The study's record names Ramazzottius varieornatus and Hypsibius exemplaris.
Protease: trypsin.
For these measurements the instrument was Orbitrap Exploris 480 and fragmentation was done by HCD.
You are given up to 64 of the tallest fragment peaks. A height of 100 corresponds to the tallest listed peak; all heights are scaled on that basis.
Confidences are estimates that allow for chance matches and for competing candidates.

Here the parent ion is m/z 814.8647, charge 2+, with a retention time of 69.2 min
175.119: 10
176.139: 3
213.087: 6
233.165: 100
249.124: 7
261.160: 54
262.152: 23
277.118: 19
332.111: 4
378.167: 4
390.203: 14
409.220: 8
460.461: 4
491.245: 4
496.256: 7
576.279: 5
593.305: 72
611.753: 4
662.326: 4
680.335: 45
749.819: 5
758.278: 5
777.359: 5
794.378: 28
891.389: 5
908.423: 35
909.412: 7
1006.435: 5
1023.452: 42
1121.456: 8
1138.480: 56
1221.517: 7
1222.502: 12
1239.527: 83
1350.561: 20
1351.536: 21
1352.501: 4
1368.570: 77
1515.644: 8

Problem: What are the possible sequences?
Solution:
- LFETDDNNSPSFSR: near certain, 99%

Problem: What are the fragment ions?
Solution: 175.119 y1, 262.152 y2, 409.220 y3, 496.256 y4, 593.305 y5, 680.335 y6, 794.378 y7, 908.423 y8, 1023.452 y9, 1138.480 y10, 1239.527 y11, 1368.570 y12, 1515.644 y13, 261.160 b2, 390.203 b3, 491.245 b4, 576.279 y5-NH3, 662.326 y6-H2O, 777.359 y7-NH3, 891.389 y8-NH3, 1006.435 y9-NH3, 1121.456 y10-NH3, 1221.517 y11-H2O, 1222.502 y11-NH3, 611.753 y11-NH3++, 1351.536 y12-NH3, 1350.561 b12-NH3, 233.165 a2, 249.124 FE-CO internal, 277.118 FE internal, 332.111 TDD internal, 378.167 FET internal

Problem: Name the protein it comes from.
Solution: Uncharacterized protein (BV898_03464, A0A1W0X545, Hypsibius exemplaris), residues 283 to 296.